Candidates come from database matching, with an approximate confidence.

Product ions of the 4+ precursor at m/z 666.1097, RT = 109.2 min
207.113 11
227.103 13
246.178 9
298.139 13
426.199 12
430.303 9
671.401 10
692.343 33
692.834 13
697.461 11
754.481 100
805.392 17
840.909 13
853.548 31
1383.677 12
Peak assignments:
754.481	y8
692.343	b14++
853.548	y9
805.392	b16++
840.909	b17++
298.139	int. PEA
227.103	int. PE
1383.677	b14
426.199	int. PEAQ
697.461	y7
207.113	a2
430.303	y4
246.178	y2
Plausible peptides:
1) FSGGSHGFVIGHVTPEAQVGGPIALVK (high)
Modifications: none
Formula: C122H189N33O34
Precursor mass error: +0.8 ppm
Bonds covered: 8 of 26
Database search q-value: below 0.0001
Protein's organism: Chlamydomonas reinhardtii
Measured neutral mass: 2660.410 Da
Order not fixed by the main ion series: F1-T14, P15-E16, G21-I23, A24-L25, V26-K27

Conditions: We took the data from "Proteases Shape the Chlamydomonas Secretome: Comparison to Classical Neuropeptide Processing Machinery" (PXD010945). The sample was obtained from Chlamydomonas reinhardtii. Conditions of this sample: material: soluble secretome of mating gametes; extract: SDS-PAGE gel slice, tryptic digest. The peptides come from proteins digested with trypsin. Recorded on Orbitrap Fusion.